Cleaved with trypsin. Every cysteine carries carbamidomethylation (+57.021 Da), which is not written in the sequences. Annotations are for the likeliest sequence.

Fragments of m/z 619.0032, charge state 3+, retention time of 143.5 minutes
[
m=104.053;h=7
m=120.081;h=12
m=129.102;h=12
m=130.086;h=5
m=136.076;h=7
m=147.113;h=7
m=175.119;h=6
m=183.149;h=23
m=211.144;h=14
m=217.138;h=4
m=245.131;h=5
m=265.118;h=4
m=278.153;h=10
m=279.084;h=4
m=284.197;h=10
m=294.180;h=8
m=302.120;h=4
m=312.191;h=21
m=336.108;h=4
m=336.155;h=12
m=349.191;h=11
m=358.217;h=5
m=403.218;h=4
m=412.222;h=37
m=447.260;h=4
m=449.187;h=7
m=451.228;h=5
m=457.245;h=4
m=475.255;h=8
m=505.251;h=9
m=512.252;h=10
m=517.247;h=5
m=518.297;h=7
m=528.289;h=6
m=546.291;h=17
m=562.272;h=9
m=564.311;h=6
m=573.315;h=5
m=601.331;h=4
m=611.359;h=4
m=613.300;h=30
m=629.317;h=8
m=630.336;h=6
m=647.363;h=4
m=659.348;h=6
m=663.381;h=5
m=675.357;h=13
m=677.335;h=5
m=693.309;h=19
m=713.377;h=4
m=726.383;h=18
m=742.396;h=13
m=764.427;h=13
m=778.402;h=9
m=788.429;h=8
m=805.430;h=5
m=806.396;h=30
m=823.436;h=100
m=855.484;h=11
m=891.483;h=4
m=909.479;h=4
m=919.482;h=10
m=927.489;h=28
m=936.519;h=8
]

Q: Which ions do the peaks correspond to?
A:
M immonium 104.053
y1-H2O 129.102
y1-NH3 130.086
Y immonium 136.076
y1 147.113
int(LP-CO) 183.149
int(LP) 211.144
a2 217.138
b2 245.131
int(TY) 265.118
y2 278.153
int(M[+15.9949]M) 279.084
int(GLL) 284.197
int(PLT-H2O) 294.180
int(PLT) 312.191
int(TYA) 336.155
y3 349.191
b3 358.217
y7-H2O++ 403.218
y7++ 412.222
int(LM[+15.9949]MG) 449.187
int(PLTY) 475.255
b4 505.251
y4 512.252
int(PLTYA) 546.291
y5 613.300
b6-CH4SO 629.317
int(PLTYAM) 677.335
b6 693.309
y6 726.383
b7-CH4SO 742.396
a7 778.402
y7-H2O 805.430
b7 806.396
y7 823.436
b8-CH4SO 855.484
a8 891.483
b8 919.482
y8 936.519

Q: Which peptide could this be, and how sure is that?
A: MLLM[+15.9949]MGLLLPLTYAMK, 90%; MLLMM[+15.9949]GLLLPLTYAMK, 10%
The site of the modification is ambiguous.